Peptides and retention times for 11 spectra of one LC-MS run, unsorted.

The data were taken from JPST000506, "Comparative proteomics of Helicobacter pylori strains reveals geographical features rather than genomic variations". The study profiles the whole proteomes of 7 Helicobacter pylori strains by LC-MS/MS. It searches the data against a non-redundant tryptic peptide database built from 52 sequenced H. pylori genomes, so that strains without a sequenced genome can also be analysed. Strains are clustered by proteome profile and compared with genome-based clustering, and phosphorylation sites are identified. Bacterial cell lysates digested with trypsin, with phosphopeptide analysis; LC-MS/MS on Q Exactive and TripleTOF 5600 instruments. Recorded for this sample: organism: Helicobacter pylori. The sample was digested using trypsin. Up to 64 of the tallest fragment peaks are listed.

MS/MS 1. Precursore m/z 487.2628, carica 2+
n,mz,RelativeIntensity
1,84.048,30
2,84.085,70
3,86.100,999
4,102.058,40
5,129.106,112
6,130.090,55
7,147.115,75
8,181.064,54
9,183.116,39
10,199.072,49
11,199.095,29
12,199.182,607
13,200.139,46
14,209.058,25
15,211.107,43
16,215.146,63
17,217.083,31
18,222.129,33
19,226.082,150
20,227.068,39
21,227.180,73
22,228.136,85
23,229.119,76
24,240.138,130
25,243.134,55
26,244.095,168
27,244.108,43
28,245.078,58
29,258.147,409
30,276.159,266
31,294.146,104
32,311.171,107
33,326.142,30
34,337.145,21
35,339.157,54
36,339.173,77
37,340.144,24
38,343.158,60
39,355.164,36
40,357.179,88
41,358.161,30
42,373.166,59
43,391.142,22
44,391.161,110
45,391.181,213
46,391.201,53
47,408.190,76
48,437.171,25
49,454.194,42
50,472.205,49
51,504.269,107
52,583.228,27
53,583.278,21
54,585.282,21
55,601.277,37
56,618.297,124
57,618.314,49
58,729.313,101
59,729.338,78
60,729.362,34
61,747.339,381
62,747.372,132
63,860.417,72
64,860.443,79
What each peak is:
- a2+, 199.182
- y2-H2O+, 258.147
- y6+, 747.339
- y2+, 276.159
- y3+, 391.181
- y4+, 504.269
- IEN internal, 357.179
- y7+, 860.443
- y6-H2O+, 729.338
- y1+, 147.115
- b2+, 227.180
- y3-H2O+, 373.166
- y1-NH3+, 130.090
- ENLD internal, 472.205
- y5+, 618.314
- y5-NH3+, 601.277
- LDE internal, 358.161
Peptide: LIENLDEK
Chance of being right: 99%
Retention time: 49.2 min

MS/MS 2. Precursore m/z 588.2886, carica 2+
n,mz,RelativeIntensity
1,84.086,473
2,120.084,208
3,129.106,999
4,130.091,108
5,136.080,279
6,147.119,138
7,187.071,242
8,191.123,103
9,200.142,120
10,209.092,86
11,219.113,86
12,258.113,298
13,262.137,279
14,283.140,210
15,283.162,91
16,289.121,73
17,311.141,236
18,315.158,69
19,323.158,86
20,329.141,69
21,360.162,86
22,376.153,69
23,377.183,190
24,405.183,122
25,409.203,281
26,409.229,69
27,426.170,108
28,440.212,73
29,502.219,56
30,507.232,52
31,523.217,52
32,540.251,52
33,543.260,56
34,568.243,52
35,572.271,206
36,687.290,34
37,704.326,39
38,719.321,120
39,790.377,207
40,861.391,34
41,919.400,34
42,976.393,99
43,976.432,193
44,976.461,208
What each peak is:
- y3+, 409.203
- y2+, 262.137
- imm. F, 120.084
- y6+, 790.377
- y4+, 572.271
- y8+, 976.432
- b2+, 200.142
- b5-NH3+, 440.212
Peptide: AKGEAFYFDK
Chance of being right: 99%
Retention time: 82.8 min

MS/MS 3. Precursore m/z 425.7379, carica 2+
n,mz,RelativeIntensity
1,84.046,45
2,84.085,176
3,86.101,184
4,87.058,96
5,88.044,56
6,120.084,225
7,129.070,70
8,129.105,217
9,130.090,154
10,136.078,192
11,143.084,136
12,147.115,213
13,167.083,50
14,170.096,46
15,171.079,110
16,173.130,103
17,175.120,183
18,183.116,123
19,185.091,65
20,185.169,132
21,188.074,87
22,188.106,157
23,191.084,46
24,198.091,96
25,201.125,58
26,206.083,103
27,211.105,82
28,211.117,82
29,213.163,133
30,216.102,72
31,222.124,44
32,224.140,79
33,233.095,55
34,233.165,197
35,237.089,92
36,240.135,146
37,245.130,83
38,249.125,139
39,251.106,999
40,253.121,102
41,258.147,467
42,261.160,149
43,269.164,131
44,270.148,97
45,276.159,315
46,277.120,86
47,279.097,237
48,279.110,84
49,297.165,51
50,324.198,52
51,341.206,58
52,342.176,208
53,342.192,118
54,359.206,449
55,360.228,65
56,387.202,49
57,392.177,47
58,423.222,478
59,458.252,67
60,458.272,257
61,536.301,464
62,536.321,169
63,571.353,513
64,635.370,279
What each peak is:
- y3+, 423.222
- y2-H2O+, 258.147
- y4+, 536.301
- y2+, 276.159
- y5+, 635.370
- imm. F, 120.084
- y1+, 147.115
- a2+, 188.106
- b2-H2O+, 198.091
- b2+, 216.102
- VLF internal, 360.228
- imm. E-H2O, 84.046
Peptide: NTVLFEK
Chance of being right: 95%
Retention time: 62.0 min

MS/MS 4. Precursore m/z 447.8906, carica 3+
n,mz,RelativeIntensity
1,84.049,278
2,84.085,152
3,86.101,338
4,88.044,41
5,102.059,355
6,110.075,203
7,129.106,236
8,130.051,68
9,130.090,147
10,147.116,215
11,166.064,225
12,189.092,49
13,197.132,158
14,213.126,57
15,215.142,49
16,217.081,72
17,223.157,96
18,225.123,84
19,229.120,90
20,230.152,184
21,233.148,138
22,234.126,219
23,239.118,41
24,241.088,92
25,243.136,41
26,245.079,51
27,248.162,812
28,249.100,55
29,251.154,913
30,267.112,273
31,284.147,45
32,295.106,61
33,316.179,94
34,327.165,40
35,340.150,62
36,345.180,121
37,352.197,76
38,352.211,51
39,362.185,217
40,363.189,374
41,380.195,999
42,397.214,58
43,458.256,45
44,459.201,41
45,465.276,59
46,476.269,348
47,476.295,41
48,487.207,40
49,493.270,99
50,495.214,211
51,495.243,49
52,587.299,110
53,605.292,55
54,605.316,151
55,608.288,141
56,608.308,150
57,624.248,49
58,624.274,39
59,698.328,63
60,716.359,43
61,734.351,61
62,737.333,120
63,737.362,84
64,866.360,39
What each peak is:
- b3+, 380.195
- b2+, 251.154
- y2+, 248.162
- y3+, 363.189
- y4+, 476.269
- HE internal, 267.112
- b3-H2O+, 362.185
- y2-H2O+, 230.152
- y5+, 605.316
- b5+, 608.308
- y3-H2O+, 345.180
- b6+, 737.333
- y5-H2O+, 587.299
- b4+, 493.270
- a2+, 223.157
- ID internal, 229.120
- EI-H2O internal, 225.123
- a3+, 352.197
- DT internal, 217.081
- y6+, 734.351
- HE-H2O internal, 249.100
- DE internal, 245.079
- EI-CO internal, 215.142
- y4-H2O+, 458.256
- y6-H2O+, 716.359
- EI internal, 243.136
- EIDE internal, 487.207
Peptide: IHEIDEELDTK
Chance of being right: 99%
Retention time: 64.7 min

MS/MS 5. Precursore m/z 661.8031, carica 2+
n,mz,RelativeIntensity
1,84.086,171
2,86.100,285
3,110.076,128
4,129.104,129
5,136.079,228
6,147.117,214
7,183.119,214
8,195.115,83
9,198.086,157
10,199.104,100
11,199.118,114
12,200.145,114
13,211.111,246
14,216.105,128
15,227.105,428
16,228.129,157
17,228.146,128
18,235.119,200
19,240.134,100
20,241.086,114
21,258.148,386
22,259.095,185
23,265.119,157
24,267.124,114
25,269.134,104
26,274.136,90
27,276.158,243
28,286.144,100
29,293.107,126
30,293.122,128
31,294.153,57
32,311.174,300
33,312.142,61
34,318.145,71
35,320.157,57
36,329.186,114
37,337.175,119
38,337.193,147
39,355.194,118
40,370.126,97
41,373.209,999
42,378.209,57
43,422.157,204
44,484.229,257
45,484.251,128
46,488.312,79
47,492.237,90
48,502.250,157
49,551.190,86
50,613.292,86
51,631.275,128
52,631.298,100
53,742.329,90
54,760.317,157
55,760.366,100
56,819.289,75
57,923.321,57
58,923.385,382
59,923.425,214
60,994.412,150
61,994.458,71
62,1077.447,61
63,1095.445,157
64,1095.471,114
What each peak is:
- y3+, 373.209
- y2-H2O+, 258.148
- y7+, 923.385
- b2-NH3+, 211.111
- y2+, 276.158
- YEE internal, 422.157
- y4+, 502.250
- y3-H2O+, 355.194
- y9+, 1095.471
- y5+, 631.298
- y6-H2O+, 742.329
- y5-H2O+, 613.292
Peptide: LNATYEEEPEK
Chance of being right: 98%
Retention time: 27.7 min

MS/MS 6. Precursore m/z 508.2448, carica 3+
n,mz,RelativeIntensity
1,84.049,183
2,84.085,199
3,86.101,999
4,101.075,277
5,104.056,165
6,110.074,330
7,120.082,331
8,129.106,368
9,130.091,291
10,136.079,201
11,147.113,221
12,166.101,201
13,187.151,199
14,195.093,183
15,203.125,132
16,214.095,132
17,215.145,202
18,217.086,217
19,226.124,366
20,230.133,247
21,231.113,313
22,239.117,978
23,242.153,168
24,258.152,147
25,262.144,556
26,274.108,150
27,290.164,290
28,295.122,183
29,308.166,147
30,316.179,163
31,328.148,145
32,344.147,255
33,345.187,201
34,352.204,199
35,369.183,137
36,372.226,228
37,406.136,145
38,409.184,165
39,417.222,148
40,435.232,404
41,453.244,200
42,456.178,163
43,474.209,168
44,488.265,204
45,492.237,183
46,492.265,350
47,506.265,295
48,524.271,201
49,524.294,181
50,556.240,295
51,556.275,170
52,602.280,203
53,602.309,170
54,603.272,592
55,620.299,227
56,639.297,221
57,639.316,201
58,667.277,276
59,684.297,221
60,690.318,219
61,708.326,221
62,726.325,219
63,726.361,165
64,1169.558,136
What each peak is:
- b2+, 239.117
- y2+, 262.144
- b4-H2O+, 435.232
- imm. F, 120.082
- imm. H, 110.074
- b5-H2O+, 506.265
- y4+, 556.240
- y5-NH3+, 667.277
- y1+, 147.113
- y5+, 684.297
- b7-H2O+, 708.326
- b6+, 639.316
- b4+, 453.244
- b3+, 352.204
- b5+, 524.294
- imm. M, 104.056
- y3+, 409.184
- b7+, 726.361
Peptide: HTITADSLQFM(ox)DK
Chance of being right: 99%
Retention time: 98.6 min

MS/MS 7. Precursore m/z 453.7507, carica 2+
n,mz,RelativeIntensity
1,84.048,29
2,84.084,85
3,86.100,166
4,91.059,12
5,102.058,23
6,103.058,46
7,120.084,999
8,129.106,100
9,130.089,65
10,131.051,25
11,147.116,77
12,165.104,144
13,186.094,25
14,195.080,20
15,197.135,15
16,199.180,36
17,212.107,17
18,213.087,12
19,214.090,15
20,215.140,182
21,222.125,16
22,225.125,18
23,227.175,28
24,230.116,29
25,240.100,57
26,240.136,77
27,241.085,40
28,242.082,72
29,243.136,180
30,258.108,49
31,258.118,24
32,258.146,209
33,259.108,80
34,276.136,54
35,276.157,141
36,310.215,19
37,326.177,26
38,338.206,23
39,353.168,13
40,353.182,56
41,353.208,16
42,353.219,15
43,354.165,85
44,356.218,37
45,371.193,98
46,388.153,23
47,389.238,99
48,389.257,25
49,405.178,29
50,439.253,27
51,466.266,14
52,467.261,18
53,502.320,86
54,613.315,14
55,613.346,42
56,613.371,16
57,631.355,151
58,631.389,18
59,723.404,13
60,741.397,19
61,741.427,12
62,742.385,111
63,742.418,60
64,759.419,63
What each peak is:
- y2-H2O+, 258.146
- b5+, 631.355
- y2+, 276.157
- b6-H2O+, 742.385
- y3+, 389.238
- QEL internal, 371.193
- y4+, 502.320
- b2-NH3+, 259.108
- y6+, 759.419
- QEL-H2O internal, 353.182
- b2+, 276.136
- b5-H2O+, 613.346
- ELL internal, 356.218
- b3+, 405.178
- ELL-H2O internal, 338.206
- b3-NH3+, 388.153
- y6-H2O+, 741.427
Peptide: FQELLEK
Chance of being right: 98%
Retention time: 80.8 min

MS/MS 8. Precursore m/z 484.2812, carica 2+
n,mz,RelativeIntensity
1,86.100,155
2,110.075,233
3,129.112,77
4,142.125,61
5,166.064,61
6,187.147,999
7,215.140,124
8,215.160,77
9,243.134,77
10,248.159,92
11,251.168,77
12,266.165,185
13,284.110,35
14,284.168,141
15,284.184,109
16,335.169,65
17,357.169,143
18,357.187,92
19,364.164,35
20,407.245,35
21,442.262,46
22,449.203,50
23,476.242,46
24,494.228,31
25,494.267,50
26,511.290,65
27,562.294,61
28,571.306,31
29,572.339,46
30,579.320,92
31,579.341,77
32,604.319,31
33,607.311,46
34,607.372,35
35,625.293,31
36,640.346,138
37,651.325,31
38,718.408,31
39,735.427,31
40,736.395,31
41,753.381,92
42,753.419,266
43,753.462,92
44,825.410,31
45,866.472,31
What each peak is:
- a2+, 187.147
- y6+, 753.419
- y2+, 284.168
- y5+, 640.346
- b2+, 215.140
- LE internal, 243.134
- y4+, 511.290
- y4-NH3+, 494.267
- b5+, 571.306
- y6-H2O+, 735.427
- y6-NH3+, 736.395
Peptide: TILENLHK
Chance of being right: 99%
Retention time: 62.7 min

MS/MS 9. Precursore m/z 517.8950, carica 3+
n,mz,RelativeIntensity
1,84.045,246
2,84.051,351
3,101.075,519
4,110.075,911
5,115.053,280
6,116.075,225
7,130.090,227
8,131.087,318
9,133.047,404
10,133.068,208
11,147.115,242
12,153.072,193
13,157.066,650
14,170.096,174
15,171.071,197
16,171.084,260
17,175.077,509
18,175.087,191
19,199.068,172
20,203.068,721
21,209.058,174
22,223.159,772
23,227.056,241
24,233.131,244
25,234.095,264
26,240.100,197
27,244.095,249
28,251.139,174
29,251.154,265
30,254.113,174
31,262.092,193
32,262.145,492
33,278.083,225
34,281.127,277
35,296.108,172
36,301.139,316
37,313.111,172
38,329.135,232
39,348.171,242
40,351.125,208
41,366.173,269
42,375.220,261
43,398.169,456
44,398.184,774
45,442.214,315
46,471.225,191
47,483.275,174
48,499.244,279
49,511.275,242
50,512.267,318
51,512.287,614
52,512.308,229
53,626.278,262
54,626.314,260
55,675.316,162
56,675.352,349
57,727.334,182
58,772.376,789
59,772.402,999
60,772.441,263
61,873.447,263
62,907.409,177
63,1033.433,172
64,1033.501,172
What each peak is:
- y6+, 772.402
- b2+, 203.068
- y4+, 512.287
- y2+, 262.145
- y5+, 675.352
- y7+, 873.447
- y3+, 375.220
- imm. Q-NH3, 84.045
- y1+, 147.115
- b3-H2O+, 313.111
- y8+, 1033.501
- y11++, 675.316
Peptide: SDQSTC(cam)TPYHIDK
Chance of being right: 99%
Retention time: 28.3 min

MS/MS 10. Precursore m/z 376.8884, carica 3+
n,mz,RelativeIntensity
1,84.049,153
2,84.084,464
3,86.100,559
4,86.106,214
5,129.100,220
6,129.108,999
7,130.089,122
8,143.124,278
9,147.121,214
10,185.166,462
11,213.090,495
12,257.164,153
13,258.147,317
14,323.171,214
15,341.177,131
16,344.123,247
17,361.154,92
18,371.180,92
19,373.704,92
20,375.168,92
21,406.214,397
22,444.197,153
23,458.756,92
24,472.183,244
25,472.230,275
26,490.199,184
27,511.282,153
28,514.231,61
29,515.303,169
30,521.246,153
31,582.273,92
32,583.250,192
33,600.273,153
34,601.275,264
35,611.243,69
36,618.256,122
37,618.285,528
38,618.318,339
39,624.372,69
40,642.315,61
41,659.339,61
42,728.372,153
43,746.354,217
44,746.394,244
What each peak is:
- imm. L/I, 86.100
- y5+, 618.285
- a2+, 185.166
- y3+, 406.214
- y2-NH3+, 258.147
- KPDM internal, 472.230
- y5-NH3+, 601.275
- y6+, 746.394
- y9++, 515.303
- y5-H2O+, 600.273
- y6-H2O+, 728.372
- y2-H2O+, 257.164
- y4+, 521.246
- y1-NH3+, 130.089
- y8++, 458.756
- y6++, 373.704
Peptide: VIGIKPDMQK
Chance of being right: 99%
Retention time: 44.3 min

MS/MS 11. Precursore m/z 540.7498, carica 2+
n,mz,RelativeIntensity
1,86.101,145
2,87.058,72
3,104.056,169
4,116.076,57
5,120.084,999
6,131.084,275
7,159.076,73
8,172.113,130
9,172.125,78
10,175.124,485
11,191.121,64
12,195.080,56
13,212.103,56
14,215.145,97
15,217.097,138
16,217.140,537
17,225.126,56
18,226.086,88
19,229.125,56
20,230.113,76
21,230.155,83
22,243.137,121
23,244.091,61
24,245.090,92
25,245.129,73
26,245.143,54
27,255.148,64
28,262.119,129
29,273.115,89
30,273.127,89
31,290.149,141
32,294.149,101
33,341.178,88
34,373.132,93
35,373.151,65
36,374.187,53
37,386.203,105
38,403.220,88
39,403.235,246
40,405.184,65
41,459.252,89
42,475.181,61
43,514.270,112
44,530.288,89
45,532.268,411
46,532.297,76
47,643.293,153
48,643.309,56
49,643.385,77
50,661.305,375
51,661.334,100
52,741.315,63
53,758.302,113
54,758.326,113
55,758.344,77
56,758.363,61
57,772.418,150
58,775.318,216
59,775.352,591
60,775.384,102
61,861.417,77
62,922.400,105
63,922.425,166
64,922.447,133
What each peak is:
- y6+, 775.352
- y4+, 532.268
- y5+, 661.305
- a2+, 131.084
- y3+, 403.235
- y7+, 922.425
- y2+, 290.149
- y6-NH3+, 758.326
- y4-H2O+, 514.270
- y3-NH3+, 386.203
- NEE internal, 373.132
- y2-NH3+, 273.115
- b2+, 159.076
- y5-H2O+, 643.309
Peptide: SAFNEELDR
Chance of being right: 99%
Retention time: 69.9 min